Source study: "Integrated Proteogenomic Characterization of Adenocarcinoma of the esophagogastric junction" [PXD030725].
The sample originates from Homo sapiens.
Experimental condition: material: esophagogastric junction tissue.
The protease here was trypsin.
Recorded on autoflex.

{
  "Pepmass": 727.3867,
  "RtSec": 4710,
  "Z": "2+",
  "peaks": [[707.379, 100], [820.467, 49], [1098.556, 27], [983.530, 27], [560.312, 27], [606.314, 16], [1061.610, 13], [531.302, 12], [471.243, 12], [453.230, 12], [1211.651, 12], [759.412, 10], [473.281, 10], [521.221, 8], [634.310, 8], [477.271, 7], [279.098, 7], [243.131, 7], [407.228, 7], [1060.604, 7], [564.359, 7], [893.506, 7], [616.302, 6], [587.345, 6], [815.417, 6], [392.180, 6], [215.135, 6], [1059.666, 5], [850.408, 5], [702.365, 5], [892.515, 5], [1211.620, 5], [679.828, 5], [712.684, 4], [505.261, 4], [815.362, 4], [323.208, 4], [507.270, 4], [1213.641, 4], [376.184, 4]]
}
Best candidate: EILDYIFSGQIR
Confidence: secure
Other candidates: nothing close
Formula: C67H104N16O20 | Calculated monoisotopic mass: 1452.7613 Da | Mass error: -1.7 ppm | Intensity explained: 68% | Cleavages seen: 7 of 11 | Protein: Gigaxonin (GAN, Q9H2C0) | Organism: Homo sapiens | Precursor neutral mass: 1452.759 Da | Order not fixed by the main ion series: E1-I2, G9-R12
Peak assignments: 243.131 [b2] | 279.098 [int. DY] | 392.180 [int. LDY] | 453.230 [b4-H2O] | 471.243 [b4] | 473.281 [y4] | 505.261 [int. ILDY] | 560.312 [y5] | 606.314 [y10 2+] | 616.302 [b5-H2O] | 634.310 [b5] | 707.379 [y6] | 820.467 [y7] | 983.530 [y8] | 1098.556 [y9] | 1211.651 [y10]